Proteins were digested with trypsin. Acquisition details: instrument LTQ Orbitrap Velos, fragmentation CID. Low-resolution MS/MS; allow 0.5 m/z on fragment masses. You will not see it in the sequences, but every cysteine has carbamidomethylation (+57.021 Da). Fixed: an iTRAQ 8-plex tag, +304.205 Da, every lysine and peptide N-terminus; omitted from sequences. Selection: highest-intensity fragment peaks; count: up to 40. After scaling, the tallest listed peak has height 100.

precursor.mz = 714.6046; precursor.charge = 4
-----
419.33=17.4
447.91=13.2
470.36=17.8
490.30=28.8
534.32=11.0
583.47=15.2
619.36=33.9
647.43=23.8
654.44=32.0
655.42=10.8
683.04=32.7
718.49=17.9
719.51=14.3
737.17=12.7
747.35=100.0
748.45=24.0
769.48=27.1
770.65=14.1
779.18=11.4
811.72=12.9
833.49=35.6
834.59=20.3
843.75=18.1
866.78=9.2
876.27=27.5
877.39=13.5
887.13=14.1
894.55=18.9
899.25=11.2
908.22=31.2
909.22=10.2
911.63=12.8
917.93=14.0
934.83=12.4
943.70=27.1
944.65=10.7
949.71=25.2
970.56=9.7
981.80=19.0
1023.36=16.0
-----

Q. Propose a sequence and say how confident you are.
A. GGAEQFM[+15.9949]EETERSLHDAIM[+15.9949]IVR (confident)

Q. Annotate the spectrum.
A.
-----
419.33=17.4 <b2>
447.91=13.2 <none>
470.36=17.8 <none>
490.30=28.8 <b3>
534.32=11.0 <y4>
583.47=15.2 <none>
619.36=33.9 <b4>
647.43=23.8 <y5>
654.44=32.0 <none>
655.42=10.8 <none>
683.04=32.7 <none>
718.49=17.9 <y6>
719.51=14.3 <none>
737.17=12.7 <none>
747.35=100.0 <b5>
748.45=24.0 <b5 isotope>
769.48=27.1 <none>
770.65=14.1 <none>
779.18=11.4 <y13^2>
811.72=12.9 <none>
833.49=35.6 <y7>
834.59=20.3 <y7 isotope>
843.75=18.1 <y14^2 or b12^2>
866.78=9.2 <none>
876.27=27.5 <none>
877.39=13.5 <none>
887.13=14.1 <b13^2>
894.55=18.9 <b6>
899.25=11.2 <none>
908.22=31.2 <y15^2>
909.22=10.2 <none>
911.63=12.8 <none>
917.93=14.0 <none>
934.83=12.4 <none>
943.70=27.1 <b14^2>
944.65=10.7 <none>
949.71=25.2 <none>
970.56=9.7 <y8>
981.80=19.0 <y16^2>
1023.36=16.0 <none>
-----